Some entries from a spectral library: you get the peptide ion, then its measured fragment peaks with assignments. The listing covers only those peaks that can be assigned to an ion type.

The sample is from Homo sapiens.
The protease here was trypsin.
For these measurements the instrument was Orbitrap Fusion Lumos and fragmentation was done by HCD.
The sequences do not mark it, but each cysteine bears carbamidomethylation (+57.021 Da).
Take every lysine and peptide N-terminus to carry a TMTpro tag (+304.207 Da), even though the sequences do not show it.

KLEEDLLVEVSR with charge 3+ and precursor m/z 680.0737
175.1188 442 y(1)
262.1511 137 y(2)
305.2143 289 whole tag
361.2193 297 y(3)
369.2625 231 b(1)(2+)
425.8036 154 b(2)(2+)
490.2620 244 y(4)
490.3253 126 b(3)(2+)
589.3305 203 y(5)
612.3608 999 b(5)(2+)
668.9022 693 b(6)(2+)
674.0699 192 prec-H2O(3+)
702.4139 165 y(6)
725.4446 585 b(7)(2+)
774.9799 197 b(8)(2+)
815.4982 987 y(7)
839.5010 302 b(9)(2+)
930.5262 419 y(8)
1059.5658 248 y(9)
1188.6102 269 y(10)
1301.6940 571 y(11)
Est. probability: 0.99

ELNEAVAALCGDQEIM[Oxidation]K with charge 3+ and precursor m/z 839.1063
305.2144 85 whole tag
333.0863 151 int. CGD
356.2232 69 y(3)(2+)
434.2573 141 b(1)
451.3205 712 y(1)
461.1450 93 int. CGDQ
534.3575 389 y(2)-CH4SO
547.3420 156 b(2)
598.3558 551 y(2)
647.4418 236 y(3)-CH4SO
661.3843 195 b(3)
711.4399 290 y(3)
776.4842 108 y(4)-CH4SO
790.4270 387 b(4)
861.4641 999 b(5)
951.5142 73 y(5)-NH3
960.5323 449 b(6)
968.5412 67 y(5)
1031.5691 496 b(7)
1076.5909 119 y(7)-CH4SO
1102.6060 537 b(8)
1140.5887 159 y(7)
1215.6897 200 b(9)
1236.6226 122 y(8)-CH4SO
1300.6204 129 y(8)
Est. probability: 0.99

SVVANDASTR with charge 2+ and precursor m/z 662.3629
158.0923 67 y(1)-NH3
175.1187 266 y(1)
259.1398 121 y(2)-NH3
301.1141 86 int. AND
346.1723 50 y(3)-NH3
392.2469 161 b(1)
434.2358 999 y(4)
463.3206 44 a(2)
491.3154 207 b(2)
549.2634 65 y(5)
590.3843 187 b(3)
653.3591 68 prec-H2O(2+)
653.8530 79 prec-NH3(2+)
734.3400 77 y(7)
775.4608 50 b(5)
833.4103 80 y(8)
890.4910 370 b(6)
932.4782 99 y(9)
961.5269 72 b(7)
1048.5623 111 b(8)
Est. probability: 0.99

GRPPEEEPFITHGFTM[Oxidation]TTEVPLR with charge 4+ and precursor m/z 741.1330
110.0713 661 imm(H)
175.1188 175 y(1)
195.0874 101 int. HG
239.1137 65 int. TH
296.1352 61 int. THG
299.6853 56 b(3)-NH3(2+)
368.2291 137 y(3)-NH3
385.2557 263 y(3)
484.3241 295 y(4)
485.7672 94 b(6)(2+)
501.3105 73 b(2)-NH3
550.2894 334 b(7)(2+)
565.6326 198 b(12)(3+)
584.6397 654 b(13)(3+)
598.8154 149 b(8)(2+)
613.3669 115 y(5)
633.6626 142 b(14)(3+)
667.3449 89 b(15)(3+)
670.8519 132 y(12)-CH4SO(2+)
672.3497 835 b(9)(2+)
702.8508 137 y(12)(2+)
714.4142 225 y(6)
725.1336 436 prec-CH4SO(4+)
725.3842 555 prec-CH4SO(4+) M+1
728.8917 724 b(10)(2+)
736.6306 91 prec-H2O(4+)
736.8820 139 prec-NH3(4+)
770.4102 612 b(11)-H2O(2+)
779.4153 999 b(11)(2+)
815.4619 378 y(7)
826.7361 60 b(19)(3+)
876.4561 58 b(13)(2+)
898.4987 319 y(8)-CH4SO
962.4972 127 y(8)
999.5462 514 y(9)-CH4SO
1063.5446 214 y(9)
1146.6140 267 y(10)-CH4SO
1203.6353 678 y(11)-CH4SO
1210.6122 134 y(10)
1267.6350 307 y(11)
1340.6959 87 y(12)-CH4SO
1343.6923 62 b(9)
1441.7450 76 y(13)-CH4SO
Est. probability: 0.99